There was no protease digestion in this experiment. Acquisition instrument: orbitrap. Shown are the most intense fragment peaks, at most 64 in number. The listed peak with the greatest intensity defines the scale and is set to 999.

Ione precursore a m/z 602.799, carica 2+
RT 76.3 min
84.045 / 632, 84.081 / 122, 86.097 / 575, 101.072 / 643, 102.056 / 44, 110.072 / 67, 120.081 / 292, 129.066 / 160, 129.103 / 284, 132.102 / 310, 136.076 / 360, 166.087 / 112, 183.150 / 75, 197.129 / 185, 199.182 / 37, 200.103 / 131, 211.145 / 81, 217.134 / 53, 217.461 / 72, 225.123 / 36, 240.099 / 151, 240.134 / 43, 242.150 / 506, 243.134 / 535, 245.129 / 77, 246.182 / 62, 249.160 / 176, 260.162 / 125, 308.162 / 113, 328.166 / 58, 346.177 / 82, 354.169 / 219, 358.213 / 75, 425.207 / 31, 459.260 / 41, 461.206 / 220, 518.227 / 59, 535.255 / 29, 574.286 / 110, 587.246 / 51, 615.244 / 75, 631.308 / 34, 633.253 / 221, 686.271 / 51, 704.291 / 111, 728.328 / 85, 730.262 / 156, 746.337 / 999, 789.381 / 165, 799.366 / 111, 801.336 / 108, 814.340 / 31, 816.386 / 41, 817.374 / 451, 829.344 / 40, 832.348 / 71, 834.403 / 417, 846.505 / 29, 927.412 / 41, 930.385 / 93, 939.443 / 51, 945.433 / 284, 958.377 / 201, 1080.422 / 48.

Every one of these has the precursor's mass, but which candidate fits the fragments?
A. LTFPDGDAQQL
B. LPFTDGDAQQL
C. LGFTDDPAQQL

LPFTDGDAQQL, labeled B. The b and y ions that match come to 8 for A, 10 for B and 6 for C.

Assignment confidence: 99%
Peaks accounted for:
746.337  b_7
101.072  Q immonium
84.045  Q-NH3 immonium
86.097  L/I immonium
243.134  y_2-NH3
242.150  y_2-H2O
817.374  b_8
132.102  y_1
120.081  F immonium
945.433  b_9
633.253  internal PFTDGD
461.206  internal PFTD
789.381  a_8
260.162  y_2
799.366  b_8-H2O
574.286  b_5
728.328  b_7-H2O
346.177  internal PFT
211.145  b_2
183.150  a_2
358.213  b_3
518.227  internal PFTDG
328.166  internal PFT-H2O
459.260  b_4
631.308  b_6